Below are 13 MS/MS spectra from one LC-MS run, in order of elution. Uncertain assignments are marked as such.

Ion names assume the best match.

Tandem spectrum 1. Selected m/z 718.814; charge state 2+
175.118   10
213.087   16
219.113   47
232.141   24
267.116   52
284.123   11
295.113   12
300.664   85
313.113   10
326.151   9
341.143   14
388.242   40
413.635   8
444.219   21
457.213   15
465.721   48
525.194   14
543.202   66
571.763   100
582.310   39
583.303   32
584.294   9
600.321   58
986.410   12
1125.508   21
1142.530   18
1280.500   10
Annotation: y1 (175.118), y2 (232.141), y3 (388.242), y5 (600.321), y8++ (465.721), y10 (1142.530), y10++ (571.763), b2 (295.113), y5-H2O (582.310), y5-NH3 (583.303), y8-NH3++ (457.213), y10-NH3 (1125.508), a2 (267.116), internal PD (213.087), internal PDQ (341.143), internal PDQSD (543.202)
Top candidate: YMPDQSDPDRGR
Conf.: secure, 99%
Lower-ranked matches: none close
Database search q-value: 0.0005
Species: Cupriavidus metallidurans
Order not fixed by the main ion series: Y1-M2, P3-D4, Q5-D7, P8-D9

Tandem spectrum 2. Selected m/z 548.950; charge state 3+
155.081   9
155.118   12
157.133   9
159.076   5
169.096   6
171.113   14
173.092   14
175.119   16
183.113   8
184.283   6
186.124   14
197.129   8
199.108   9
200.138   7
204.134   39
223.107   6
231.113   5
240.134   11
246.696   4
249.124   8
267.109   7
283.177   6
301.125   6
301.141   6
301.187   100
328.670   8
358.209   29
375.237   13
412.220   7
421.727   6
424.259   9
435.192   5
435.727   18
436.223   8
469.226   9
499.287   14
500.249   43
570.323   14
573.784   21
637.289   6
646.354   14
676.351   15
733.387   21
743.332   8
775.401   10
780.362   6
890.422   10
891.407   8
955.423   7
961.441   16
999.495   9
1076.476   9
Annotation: y2 (204.134), y3 (301.187), y5 (499.287), y6 (646.354), y7 (775.401), b5 (570.323), b6 (733.387), b7++ (435.727), b8 (999.495), b8++ (500.249), b9++ (573.784), y2-H2O (186.124), y3-H2O (283.177), b2-NH3 (240.134), b4-NH3 (424.259), internal PG (155.081), internal PT-CO (171.113), internal PT (199.108), internal HE (267.109)
Top candidate: K[Carbamidomethyl]AALEYHEFPTPGK
Conf.: uncertain, 45%
Lower-ranked matches: [Carbamidomethyl]-KAALEYHEFPTPGK [outside chance, 30%]
The site of the modification is ambiguous.

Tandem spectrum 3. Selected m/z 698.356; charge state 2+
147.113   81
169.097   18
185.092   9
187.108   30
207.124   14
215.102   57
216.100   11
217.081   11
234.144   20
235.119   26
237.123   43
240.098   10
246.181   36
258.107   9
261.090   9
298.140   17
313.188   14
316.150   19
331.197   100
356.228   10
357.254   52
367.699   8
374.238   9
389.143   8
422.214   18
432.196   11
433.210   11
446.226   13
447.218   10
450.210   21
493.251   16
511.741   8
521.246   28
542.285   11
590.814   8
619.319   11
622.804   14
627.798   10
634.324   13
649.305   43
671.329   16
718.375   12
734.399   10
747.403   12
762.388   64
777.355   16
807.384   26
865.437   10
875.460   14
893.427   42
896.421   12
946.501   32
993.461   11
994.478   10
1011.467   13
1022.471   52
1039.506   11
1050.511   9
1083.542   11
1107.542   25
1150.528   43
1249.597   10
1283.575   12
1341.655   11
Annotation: y1 (147.113), y2 (246.181), y3 (374.238), y5 (634.324), y6 (747.403), y7 (875.460), y8 (946.501), y9++ (542.285), y10++ (590.814), y11++ (619.319), b3 (216.100), b5 (450.210), b6 (521.246), b7 (649.305), b8 (762.388), b9 (893.427), b9++ (447.218), b10 (1022.471), b10++ (511.741), b11 (1150.528), b12 (1249.597), y3-H2O (356.228), b5-H2O (432.196), b7-H2O++ (316.150), a5 (422.214), a6 (493.251), a9 (865.437), a10 (994.478), internal PH-CO (207.124), internal PH (235.119), internal EQ-H2O (240.098), internal EQ (258.107), internal ME (261.090), internal AQI (313.188)
Top candidate: TGGPHAQIMEQVK
Conf.: secure, 99%
Lower-ranked matches: none close
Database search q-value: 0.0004
Species: Cupriavidus metallidurans
Order not fixed by the main ion series: T1-G2

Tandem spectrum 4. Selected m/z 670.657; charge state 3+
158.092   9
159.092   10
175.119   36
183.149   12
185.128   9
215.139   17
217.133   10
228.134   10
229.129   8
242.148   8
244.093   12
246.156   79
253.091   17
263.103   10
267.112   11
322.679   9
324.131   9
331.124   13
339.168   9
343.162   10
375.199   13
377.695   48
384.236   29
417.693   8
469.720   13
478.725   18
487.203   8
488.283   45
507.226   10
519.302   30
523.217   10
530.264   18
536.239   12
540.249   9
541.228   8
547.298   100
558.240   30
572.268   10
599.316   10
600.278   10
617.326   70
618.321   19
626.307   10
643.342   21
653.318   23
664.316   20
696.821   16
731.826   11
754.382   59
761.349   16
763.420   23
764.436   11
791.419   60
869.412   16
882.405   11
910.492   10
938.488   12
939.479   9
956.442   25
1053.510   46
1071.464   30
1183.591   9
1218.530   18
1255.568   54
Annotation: y1 (175.119), y2 (246.156), y3 (375.199), y4 (488.283), y5 (617.326), y6 (754.382), y6++ (377.695), y7 (869.412), y8 (956.442), y8++ (478.725), y9 (1071.464), y9++ (536.239), y10 (1218.530), y12++ (731.826), b3 (384.236), b4 (547.298), b5++ (322.679), b6 (791.419), b7 (938.488), b8 (1053.510), b10 (1255.568), b11++ (696.821), b12++ (761.349), b14++ (882.405), y1-NH3 (158.092), y2-NH3 (229.129), y5-H2O (599.316), y8-H2O++ (469.720), a4 (519.302), a6 (763.420), a7 (910.492), precursor-H2O+++ (664.316), internal LN (228.134), internal DH (253.091), internal FD (263.103), internal PFFD (507.226)
Top candidate: RLNYPFFDSDHELEAR selected as M+1
Conf.: secure, 99%
Lower-ranked matches: none close
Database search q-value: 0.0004
Species: Cupriavidus metallidurans
Order not fixed by the main ion series: R1-N3

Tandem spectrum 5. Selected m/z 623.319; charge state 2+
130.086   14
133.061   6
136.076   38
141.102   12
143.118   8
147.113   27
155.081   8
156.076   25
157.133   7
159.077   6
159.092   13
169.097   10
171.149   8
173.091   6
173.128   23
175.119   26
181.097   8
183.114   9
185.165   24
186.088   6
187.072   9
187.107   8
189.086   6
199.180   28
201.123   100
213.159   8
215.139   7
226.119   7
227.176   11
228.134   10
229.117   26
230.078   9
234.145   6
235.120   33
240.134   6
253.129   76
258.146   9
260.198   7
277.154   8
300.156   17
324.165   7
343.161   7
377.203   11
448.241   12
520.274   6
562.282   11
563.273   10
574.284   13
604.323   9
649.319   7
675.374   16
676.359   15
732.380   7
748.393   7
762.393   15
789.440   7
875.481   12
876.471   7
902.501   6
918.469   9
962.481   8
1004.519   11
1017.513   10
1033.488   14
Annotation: y1 (147.113), y3 (377.203), y4 (448.241), y5 (563.273), y6 (676.359), y7 (789.440), y9 (1017.513), b2 (229.117), b3 (343.161), y1-NH3 (130.086), y2-H2O (258.146), a2 (201.123), internal LN[Deamidated]A (300.156)
Top candidate: DLNNLLN[Deamidated]ATEK
Conf.: uncertain, 55%
Lower-ranked matches: DLNN[Deamidated]LLNATEK [outside chance, 20%]; DLN[Deamidated]NLLNATEK [outside chance, 20%]
The site of the modification is ambiguous.
Species: Cupriavidus metallidurans

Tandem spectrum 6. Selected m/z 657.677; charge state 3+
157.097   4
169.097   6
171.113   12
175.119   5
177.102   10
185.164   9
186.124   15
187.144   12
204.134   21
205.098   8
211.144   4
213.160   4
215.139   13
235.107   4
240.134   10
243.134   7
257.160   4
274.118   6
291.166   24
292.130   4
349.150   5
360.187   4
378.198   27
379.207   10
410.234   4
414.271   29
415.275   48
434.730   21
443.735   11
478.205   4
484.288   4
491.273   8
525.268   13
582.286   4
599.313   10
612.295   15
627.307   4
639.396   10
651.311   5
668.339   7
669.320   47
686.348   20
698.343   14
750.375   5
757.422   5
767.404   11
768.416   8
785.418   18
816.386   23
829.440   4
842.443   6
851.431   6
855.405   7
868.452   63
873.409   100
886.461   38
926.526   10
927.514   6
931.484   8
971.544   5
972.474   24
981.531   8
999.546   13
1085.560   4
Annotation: y2 (204.134), y3 (291.166), y4 (378.198), y5 (525.268), y6 (612.295), y7 (669.320), y8 (816.386), y9 (873.409), y10 (972.474), y11 (1085.560), b2 (171.113), b5 (484.288), b6 (599.313), b7 (686.348), b8 (785.418), b9 (886.461), b9++ (443.735), b10 (999.546), y2-H2O (186.124), y4-H2O (360.187), y7-H2O (651.311), y9-H2O (855.405), b6-NH3 (582.286), b7-H2O (668.339), b8-H2O (767.404), b9-H2O (868.452), b9-H2O++ (434.730), b10-H2O (981.531), b10-H2O++ (491.273), a8 (757.422), internal VG (157.097), internal GF-CO (177.102), internal LV-CO (185.164), internal TL-CO (187.144), internal GF (205.098), internal LV (213.160), internal TL (215.139), internal SF (235.107), internal AK[Carbamidomethyl] (257.160), internal FGS-H2O (274.118), internal FGS (292.130), internal GFGS (349.150)
Top candidate: AVAK[Carbamidomethyl]GDSVTLVGFGSFSSGK
Conf.: favoured, 70%
Lower-ranked matches: none close

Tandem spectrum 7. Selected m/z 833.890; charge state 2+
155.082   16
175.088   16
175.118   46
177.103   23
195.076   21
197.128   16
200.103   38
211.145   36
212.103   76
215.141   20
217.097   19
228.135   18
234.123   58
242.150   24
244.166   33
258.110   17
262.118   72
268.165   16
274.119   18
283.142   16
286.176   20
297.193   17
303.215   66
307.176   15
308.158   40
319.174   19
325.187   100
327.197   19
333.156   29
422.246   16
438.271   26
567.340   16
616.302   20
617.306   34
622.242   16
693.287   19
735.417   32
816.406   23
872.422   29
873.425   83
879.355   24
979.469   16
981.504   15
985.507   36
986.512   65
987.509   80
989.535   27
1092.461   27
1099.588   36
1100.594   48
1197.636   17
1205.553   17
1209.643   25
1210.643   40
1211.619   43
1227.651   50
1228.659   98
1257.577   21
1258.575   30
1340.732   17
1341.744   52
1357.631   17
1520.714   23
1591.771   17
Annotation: y5 (622.242), y6 (693.287), y8 (879.355), y10 (1092.461), y11 (1205.553), b3 (262.118), y15-H2O (1591.771), a2 (177.103), a3 (234.123)
Top candidate: GFGLSLNVAN[Deamidated]AAEC[Carbamidomethyl]DK
Conf.: favoured, 70%
Lower-ranked matches: none close

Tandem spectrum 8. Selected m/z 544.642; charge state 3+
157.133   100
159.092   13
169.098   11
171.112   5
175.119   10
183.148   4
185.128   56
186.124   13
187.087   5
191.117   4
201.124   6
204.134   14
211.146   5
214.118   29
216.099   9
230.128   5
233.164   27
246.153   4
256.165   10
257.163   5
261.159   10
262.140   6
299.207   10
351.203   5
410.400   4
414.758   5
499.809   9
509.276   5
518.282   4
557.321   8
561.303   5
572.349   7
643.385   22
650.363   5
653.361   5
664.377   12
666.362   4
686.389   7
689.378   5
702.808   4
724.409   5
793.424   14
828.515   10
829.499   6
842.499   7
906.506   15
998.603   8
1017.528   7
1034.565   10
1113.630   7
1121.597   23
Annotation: y2 (204.134), y3 (351.203), y5 (664.377), y6 (793.424), y7 (906.506), y8 (1034.565), y9 (1121.597), y9++ (561.303), y11++ (653.361), y13++ (724.409), b2 (185.128), b3 (256.165), y2-H2O (186.124), y8-NH3 (1017.528), y8-NH3++ (509.276), a2 (157.133), internal LS (201.124), internal AAA (214.118), internal SQ (216.099)
Top candidate: ALAAALSQIEK[Carbamidomethyl]QFGK
Conf.: favoured, 70%
Lower-ranked matches: none close

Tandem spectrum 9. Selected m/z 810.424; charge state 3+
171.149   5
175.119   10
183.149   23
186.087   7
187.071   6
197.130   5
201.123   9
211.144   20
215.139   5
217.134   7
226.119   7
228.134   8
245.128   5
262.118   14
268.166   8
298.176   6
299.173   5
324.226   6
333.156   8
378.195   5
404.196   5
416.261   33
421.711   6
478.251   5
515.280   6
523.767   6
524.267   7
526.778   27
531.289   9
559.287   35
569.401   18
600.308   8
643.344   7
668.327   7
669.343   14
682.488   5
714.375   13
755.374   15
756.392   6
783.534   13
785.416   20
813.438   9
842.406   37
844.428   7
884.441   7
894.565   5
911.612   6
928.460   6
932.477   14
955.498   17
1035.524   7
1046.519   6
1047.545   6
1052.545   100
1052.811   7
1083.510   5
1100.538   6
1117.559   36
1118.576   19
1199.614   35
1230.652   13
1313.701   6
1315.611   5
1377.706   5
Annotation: y1 (175.119), y4 (416.261), y5 (531.289), y7 (755.374), y7++ (378.195), y8 (842.406), y8++ (421.711), y9 (955.498), y9++ (478.251), y10 (1052.545), y10++ (526.778), y11 (1199.614), y11++ (600.308), b5 (515.280), b6 (643.344), b7 (714.375), b8 (785.416), b9 (932.477), b10 (1046.519), b10++ (523.767), b11 (1117.559), b11++ (559.287), b12 (1230.652), b13 (1377.706), y10-NH3 (1035.524), b11-NH3 (1100.538), internal PI-CO (183.149), internal NA (186.087), internal EG (187.071), internal IS (201.123), internal PI (211.144), internal FP-CO (217.134), internal FP (245.128), internal FN (262.118), internal PIS (298.176), internal GLQ (299.173), internal AFN (333.156), internal AAFN (404.196), b10++ isotope (524.267)
Top candidate: KSEGLQAAFNAIFPISSHN[Deamidated]GLAR
Conf.: secure, 99%
Lower-ranked matches: none close
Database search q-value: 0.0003
Species: Cupriavidus metallidurans
Order not fixed by the main ion series: K1-L5, S17-H18, G20-A22

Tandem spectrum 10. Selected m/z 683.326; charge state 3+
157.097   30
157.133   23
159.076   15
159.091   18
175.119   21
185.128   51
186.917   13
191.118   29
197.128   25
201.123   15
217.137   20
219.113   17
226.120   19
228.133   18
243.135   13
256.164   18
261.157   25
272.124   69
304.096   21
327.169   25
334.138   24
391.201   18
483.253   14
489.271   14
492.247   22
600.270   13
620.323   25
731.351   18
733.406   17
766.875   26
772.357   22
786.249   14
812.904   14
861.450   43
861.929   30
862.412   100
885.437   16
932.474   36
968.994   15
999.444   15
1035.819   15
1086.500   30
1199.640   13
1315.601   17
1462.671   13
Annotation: y3 (391.201), y4 (492.247), y7 (862.412), y9 (1086.500), y12++ (731.351), y13++ (766.875), b2 (157.097), b3 (272.124), y2-H2O (226.120), internal GDM (304.096), internal AFD (334.138)
Top candidate: VGDMIAFDISHPC[Carbamidomethyl]LTFD[Dehydrated]K
Conf.: outside chance, 35%
Lower-ranked matches: none close

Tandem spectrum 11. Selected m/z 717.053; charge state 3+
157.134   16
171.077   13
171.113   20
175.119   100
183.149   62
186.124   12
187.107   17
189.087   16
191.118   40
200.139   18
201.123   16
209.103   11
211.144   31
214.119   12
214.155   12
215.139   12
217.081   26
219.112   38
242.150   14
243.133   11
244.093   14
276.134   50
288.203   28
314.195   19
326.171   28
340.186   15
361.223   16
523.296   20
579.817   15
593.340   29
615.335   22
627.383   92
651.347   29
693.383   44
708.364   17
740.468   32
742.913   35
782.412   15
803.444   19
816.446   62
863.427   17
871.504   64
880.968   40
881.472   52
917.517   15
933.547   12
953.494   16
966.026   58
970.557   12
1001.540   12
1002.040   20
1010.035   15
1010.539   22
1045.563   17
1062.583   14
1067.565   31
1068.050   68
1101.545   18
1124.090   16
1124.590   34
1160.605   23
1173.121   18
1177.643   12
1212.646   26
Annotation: y1 (175.119), y5 (651.347), y7 (863.427), y10++ (615.335), y12++ (693.383), y13++ (742.913), y14++ (816.446), y15++ (880.968), y17++ (966.026), y18++ (1001.540), b2 (219.112), b3 (276.134), y10-NH3 (1212.646), a2 (191.118), internal AGL (242.150), y15++ isotope (881.472), y18++ isotope (1002.040)
Top candidate: FAGLEFVGVPLRPDFTLDR
Conf.: secure, 99%
Lower-ranked matches: none close
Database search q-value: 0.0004
Species: Cupriavidus metallidurans
Order not fixed by the main ion series: G8-V9, P10-R12, P13-D14, F15-D18

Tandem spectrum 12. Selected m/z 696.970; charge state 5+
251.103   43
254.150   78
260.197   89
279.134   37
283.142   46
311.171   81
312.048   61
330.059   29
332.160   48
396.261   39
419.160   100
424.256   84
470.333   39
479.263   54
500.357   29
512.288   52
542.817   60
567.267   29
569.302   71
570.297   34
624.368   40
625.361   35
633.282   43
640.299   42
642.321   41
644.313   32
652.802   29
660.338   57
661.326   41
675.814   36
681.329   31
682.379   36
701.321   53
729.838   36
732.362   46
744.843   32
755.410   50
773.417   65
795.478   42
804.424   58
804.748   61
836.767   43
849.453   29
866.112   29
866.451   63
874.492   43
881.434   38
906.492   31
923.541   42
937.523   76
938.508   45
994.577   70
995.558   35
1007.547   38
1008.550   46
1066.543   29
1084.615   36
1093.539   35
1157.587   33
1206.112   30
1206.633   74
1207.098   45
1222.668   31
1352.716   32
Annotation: y2 (260.197), y4 (569.302), y5 (682.379), y6 (795.478), y7 (923.541), y8 (994.577), y10 (1222.668), y19++ (1157.587), y20++ (1206.112), y20+++ (804.424), y21+++ (836.767), b2 (251.103), b7 (660.338), b8 (773.417), y7-NH3 (906.492), y14-NH3++ (849.453), b3-H2O (332.160), b7-H2O (642.321), b8-H2O (755.410), internal VPG (254.150), internal PGVG (311.171), internal PGVGL (424.256)
Top candidate: YSVPGVGLISPPPHHDIYSIEDLAQLIH[Carbamidomethyl]DLK
Conf.: outside chance, 30%
Lower-ranked matches: YSVPGVGLISPPPHHDIYSIEDLAQLIHDLK[Carbamidomethyl] [outside chance, 5%]
The site of the modification is ambiguous.

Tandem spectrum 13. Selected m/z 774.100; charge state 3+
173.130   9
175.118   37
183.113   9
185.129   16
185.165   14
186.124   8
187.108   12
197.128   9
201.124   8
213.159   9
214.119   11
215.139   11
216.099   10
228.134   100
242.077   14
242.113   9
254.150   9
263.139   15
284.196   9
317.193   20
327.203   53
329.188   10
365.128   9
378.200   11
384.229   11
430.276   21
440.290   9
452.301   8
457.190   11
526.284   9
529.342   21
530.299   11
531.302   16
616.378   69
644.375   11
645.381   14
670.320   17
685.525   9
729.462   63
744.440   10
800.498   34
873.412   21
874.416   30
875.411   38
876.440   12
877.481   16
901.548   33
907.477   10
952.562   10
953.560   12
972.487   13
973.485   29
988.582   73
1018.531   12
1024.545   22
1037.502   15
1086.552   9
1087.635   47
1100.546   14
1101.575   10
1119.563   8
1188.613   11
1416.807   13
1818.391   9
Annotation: y1 (175.118), y3 (317.193), y4 (430.276), y5 (529.342), y6 (616.378), y7 (729.462), y8 (800.498), y9 (901.548), y10 (988.582), y11 (1087.635), b2 (228.134), b3 (327.203), b4 (440.290), b6 (644.375), b11-H2O (1100.546), internal LS-CO (173.130), internal LS-H2O (183.113), internal AL (185.129), internal VL-CO (185.165), internal NV-CO (186.124), internal VS (187.108), internal TI-H2O (197.128), internal LS (201.124), internal VL (213.159), internal NV (214.119), internal TI (215.139), internal GGT (216.099), internal VLA (284.196), internal GFC[Carbamidomethyl] (365.128), b6 isotope (645.381)
Top candidate: INVLGFC[Carbamidomethyl]VGGTIVSTALSVLAAR selected as M+2
Conf.: secure, 99%
Lower-ranked matches: none close
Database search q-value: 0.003
Species: Cupriavidus metallidurans
Order not fixed by the main ion series: I1-N2, G5-F6, C7-I12

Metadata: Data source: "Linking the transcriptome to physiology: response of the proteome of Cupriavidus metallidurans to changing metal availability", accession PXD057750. The analysed material came from Cupriavidus metallidurans CH34. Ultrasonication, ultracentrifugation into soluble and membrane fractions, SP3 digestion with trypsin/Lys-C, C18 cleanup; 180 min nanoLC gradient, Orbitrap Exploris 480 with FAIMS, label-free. Sample details: medium: Tris-buffered mineral salt medium with sodium gluconate. The protein sample was treated with trypsin for digestion. The mass spectrometer used was Orbitrap Exploris 480, with HCD as the fragmentation method.